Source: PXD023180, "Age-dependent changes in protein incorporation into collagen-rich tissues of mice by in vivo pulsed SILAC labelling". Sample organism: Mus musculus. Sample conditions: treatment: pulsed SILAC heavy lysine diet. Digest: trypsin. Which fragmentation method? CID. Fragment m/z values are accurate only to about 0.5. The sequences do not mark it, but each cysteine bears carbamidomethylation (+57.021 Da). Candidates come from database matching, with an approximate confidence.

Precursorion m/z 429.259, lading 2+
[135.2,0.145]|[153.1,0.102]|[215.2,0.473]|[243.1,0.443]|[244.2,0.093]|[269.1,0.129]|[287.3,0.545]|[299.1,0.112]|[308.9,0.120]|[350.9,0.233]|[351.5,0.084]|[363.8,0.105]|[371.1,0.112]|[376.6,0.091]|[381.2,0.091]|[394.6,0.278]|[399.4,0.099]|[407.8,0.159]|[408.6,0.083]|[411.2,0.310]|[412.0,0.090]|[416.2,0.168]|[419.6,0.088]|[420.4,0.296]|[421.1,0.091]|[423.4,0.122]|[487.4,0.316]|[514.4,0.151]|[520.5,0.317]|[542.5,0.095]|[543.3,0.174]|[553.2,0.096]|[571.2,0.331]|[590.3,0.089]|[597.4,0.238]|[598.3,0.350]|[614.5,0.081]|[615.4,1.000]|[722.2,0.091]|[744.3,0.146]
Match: LEQAEK[+6.0201]K[+6.0201] - almost certain, 99%
Mods: a heavy SILAC label on K6 and a heavy SILAC label on K7
Molecular formula: C24[13C]12H64N10O13
Calculated mass: 856.5057 Da
Explained intensity: 56%
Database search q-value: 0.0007
Source protein: Tropomyosin beta chain (Tpm2, P58774)
Position in protein: 71-77
Taxon: Mus musculus
Order taken from the database: none
Peak labels:
153.1  y1 +K[+6.0201]
287.3  y2 +K[+6.0201]
416.2  y3 +E
487.4  y4 +A
615.4  y5 +Q
744.3  y6 +E
243.1  b2 +LE
371.1  b3 +Q
571.2  b5 +AE
135.2  y1-H2O
269.1  y2-H2O
597.4  y5-H2O
553.2  b5-H2O
215.2  a2
420.4  parent-H2O++